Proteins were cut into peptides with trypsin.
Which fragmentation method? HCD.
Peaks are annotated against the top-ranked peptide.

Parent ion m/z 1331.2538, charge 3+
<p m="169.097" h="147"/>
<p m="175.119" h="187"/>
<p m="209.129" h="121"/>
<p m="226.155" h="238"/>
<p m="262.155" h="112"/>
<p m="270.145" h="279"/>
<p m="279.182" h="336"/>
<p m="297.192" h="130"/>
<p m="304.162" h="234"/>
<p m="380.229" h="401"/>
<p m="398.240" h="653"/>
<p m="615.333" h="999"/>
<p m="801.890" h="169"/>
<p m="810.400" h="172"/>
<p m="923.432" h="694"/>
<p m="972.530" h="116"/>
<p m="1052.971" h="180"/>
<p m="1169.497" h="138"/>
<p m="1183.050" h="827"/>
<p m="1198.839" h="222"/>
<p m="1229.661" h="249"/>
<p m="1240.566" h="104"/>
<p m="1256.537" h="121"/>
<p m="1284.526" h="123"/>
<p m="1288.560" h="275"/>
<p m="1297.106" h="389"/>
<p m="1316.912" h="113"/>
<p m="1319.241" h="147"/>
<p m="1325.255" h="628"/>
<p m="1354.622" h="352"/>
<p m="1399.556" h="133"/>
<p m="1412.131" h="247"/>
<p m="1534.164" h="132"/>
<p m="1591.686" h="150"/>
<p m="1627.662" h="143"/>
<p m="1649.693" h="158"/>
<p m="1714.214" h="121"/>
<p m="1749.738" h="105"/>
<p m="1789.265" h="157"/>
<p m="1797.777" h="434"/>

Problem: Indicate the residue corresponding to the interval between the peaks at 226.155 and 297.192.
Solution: A difference of 71.037 is observed; it matches alanine (A), residue mass 71.037.

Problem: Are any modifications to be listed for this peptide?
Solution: No reportable modification.

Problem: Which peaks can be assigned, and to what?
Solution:
| m/z | ion |
|---|---|
| 175.119 | y1 +R |
| 304.162 | y2 +E |
| 972.530 | y8 |
| 1229.661 | y10 +KE |
| 615.333 | y10++ |
| 801.890 | y13++ +EED |
| 923.432 | y15++ +NE |
| 1052.971 | y18++ +GSD |
| 1183.050 | y20++ +LF |
| 1240.566 | y21++ +D |
| 1297.106 | y22++ +I |
| 1354.622 | y23++ +D |
| 1412.131 | y24++ +D |
| 1534.164 | y26++ +ED |
| 1591.686 | y27++ +D |
| 1288.560 | y34+++ |
| 226.155 | b2 +KP |
| 297.192 | b3 +A |
| 398.240 | b4 +T |
| 810.400 | b8 |
| 1169.497 | b11 +DED |
| 1284.526 | b12 +D |
| 1399.556 | b13 +D |
| 1627.662 | b15 +ID |
| 209.129 | b2-NH3 |
| 279.182 | b3-H2O |
| 380.229 | b4-H2O |
| 1325.255 | prec-H2O+++ |
| 169.097 | int PA |
| 270.145 | int PAT |

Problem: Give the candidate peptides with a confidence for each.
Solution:
1) KPATPAEDDEDDDIDLFGSDNEEEDKEAAQLREER, 0.99